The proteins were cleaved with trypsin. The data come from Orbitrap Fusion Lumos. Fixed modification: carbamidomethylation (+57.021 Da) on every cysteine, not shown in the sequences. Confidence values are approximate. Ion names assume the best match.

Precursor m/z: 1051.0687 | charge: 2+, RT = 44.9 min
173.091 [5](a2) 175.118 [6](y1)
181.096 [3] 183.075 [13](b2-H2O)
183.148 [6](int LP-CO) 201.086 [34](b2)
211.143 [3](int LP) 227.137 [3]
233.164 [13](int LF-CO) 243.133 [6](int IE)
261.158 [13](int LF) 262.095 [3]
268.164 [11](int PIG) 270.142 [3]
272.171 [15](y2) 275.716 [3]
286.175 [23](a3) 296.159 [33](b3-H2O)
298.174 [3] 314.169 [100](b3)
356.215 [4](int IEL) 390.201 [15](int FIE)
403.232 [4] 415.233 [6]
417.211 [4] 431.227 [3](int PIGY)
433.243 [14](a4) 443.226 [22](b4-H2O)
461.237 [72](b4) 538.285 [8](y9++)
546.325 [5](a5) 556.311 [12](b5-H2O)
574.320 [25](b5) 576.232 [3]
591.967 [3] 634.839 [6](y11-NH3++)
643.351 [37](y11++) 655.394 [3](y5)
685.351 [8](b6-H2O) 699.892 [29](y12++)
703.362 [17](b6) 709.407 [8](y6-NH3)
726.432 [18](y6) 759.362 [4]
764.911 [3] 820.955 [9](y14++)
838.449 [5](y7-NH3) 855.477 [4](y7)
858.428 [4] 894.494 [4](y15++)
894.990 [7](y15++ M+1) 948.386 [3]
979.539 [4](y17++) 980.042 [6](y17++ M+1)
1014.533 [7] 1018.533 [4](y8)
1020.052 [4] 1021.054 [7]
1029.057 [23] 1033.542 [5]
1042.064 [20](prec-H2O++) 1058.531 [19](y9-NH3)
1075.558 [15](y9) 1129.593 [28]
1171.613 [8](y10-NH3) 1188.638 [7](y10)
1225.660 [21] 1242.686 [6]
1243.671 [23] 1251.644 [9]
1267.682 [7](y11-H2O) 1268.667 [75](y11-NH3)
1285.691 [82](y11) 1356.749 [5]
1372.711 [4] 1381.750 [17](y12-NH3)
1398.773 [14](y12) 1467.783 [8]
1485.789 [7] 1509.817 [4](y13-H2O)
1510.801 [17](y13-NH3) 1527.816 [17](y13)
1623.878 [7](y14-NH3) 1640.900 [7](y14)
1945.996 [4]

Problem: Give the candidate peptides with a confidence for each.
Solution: [Acetyl]-TGLFIELPIGYEAQVRPR - 90%

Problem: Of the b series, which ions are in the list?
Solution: b2, b3, b4, b5 and b6.